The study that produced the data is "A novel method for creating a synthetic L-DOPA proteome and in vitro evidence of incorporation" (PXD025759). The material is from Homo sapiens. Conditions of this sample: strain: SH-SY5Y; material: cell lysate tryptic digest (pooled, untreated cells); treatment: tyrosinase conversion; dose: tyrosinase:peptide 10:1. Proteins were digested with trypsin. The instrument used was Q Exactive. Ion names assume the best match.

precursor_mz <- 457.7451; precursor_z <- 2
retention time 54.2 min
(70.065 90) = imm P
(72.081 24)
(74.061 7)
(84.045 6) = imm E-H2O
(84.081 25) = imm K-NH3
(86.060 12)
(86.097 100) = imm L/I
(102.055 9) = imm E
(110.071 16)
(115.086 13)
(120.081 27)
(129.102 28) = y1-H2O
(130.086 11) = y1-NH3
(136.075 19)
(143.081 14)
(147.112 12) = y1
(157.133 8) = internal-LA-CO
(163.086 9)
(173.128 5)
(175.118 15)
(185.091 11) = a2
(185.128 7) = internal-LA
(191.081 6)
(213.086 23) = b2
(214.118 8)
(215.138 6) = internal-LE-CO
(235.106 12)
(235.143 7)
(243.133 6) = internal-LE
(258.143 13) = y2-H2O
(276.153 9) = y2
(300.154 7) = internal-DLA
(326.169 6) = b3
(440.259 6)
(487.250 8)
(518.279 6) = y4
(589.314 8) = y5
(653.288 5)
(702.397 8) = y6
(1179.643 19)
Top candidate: PDLALEEK (secure)
Mods: none
Formula: C40H67N9O15
Calculated monoisotopic mass: 913.4757 Da
Mass error: -0.0 ppm
Bond coverage: 5 of 7
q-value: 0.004
Stretches of unproven order: P1-D2, L5-E6